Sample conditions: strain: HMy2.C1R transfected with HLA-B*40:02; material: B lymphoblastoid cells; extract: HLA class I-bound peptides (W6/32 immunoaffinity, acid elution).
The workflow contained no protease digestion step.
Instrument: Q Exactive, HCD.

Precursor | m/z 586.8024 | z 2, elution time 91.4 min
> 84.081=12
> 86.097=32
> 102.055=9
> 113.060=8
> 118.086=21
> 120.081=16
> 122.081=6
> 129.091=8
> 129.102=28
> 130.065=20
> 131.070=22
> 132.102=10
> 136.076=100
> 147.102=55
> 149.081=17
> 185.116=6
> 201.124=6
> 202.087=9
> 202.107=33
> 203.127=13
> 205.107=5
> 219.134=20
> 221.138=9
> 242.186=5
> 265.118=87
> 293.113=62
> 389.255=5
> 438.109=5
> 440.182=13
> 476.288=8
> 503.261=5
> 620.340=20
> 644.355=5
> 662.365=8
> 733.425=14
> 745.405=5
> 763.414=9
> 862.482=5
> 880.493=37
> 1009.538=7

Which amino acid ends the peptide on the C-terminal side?
Valine, written V.

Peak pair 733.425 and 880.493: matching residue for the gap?
Peak-to-peak difference 147.068; matches phenylalanine (F), residue mass 147.068.

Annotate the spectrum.
118.086: y1+ +V
219.134: y2+ +T
620.340: y5+ +KSW
733.425: y6+ +L
880.493: y7+ +F
1009.538: y8+ +E
293.113: b2+ +YE
440.182: b3+ +F
201.124: y2-H2O+
862.482: y7-H2O+
265.118: a2+
242.186: int. LK
389.255: int. FLK
476.288: int. FLKS
503.261: int. KSWT
84.081: immonium K-NH3
86.097: immonium L/I
102.055: immonium E
120.081: immonium F
136.076: immonium Y

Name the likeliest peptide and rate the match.
YEFLKSWTV
Certainty: 99%
Alternative assignments: none in contention

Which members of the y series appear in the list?
y1, y2, y5, y6, y7 and y8.

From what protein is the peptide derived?
Serine/threonine-protein kinase 4 (STK4, Q13043), residues 433 to 441.

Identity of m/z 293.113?
m/z: 293.113 | Ion: b2+ | Description: the first 2 residues (YE), charge 1+